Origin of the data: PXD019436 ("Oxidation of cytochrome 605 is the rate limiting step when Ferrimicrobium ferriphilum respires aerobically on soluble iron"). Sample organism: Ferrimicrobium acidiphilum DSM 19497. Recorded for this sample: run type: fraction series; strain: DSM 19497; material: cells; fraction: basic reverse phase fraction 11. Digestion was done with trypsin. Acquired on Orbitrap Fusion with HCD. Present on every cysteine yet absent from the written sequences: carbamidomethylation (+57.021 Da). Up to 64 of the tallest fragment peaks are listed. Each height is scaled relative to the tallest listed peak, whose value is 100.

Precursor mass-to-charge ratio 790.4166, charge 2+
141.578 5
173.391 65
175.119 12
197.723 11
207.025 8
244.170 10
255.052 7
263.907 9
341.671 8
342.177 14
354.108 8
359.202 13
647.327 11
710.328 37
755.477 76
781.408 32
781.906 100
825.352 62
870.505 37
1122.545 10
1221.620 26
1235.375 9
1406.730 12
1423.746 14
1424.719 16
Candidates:
#1 RAYGFDDIAIVPSR (0.90)
Molecular formula: C71H110N20O21
Explained intensity: 71%
Fragment matches: 175.12 (y1+) | 342.18 (y3-NH3+) | 359.20 (y3+) | 710.33 (b6+) | 755.48 (y7+) | 781.41 (precursor-H2O++) | 781.91 (precursor-NH3++) | 825.35 (b7+) | 870.51 (y8+) | 1122.55 (b10+) | 1221.62 (b11+) | 1423.75 (y13+)